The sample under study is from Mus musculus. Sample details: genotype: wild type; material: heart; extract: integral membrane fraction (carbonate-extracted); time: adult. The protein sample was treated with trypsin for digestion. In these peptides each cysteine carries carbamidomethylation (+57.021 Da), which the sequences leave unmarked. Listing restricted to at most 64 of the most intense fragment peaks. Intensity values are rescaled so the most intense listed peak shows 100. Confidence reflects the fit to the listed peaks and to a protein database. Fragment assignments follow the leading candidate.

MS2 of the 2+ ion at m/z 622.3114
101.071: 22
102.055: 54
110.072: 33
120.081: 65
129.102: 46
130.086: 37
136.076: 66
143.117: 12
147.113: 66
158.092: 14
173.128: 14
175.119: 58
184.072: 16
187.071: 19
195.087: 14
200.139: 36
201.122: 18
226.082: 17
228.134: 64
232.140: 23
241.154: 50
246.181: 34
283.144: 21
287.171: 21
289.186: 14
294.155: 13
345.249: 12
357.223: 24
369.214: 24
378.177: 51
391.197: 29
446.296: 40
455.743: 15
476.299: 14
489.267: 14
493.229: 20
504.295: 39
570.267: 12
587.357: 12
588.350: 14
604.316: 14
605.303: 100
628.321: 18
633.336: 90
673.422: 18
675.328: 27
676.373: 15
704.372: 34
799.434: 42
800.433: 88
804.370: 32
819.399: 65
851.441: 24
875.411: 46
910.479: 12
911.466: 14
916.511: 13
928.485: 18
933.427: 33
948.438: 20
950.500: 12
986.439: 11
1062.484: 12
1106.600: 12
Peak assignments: y1 +K = 147.113, y3 +AA = 289.186, y5 +AE = 489.267, y7 +GE = 675.328, y8 +E = 804.370, y9 +A = 875.411, b2 +(fo)-IV = 241.154, b3 +Q = 369.214, y1-H2O = 129.102, y1-NH3 = 130.086, y2-H2O = 200.139, y2-NH3 = 201.122, y10-NH3 = 986.439, y10-H2O^2 = 493.229, Q immonium = 101.071, E immonium = 102.055
Call: (fo)-IVQAEGEAEAAK
Match probability: 85%
Other possibilities: none close
Share of listed intensity explained: 27%; Bonds covered: 7 of 11; Species: Mus musculus; Observed mass: 1242.608 Da; Order taken from the database: I1-V2, G6-E7, A8-E9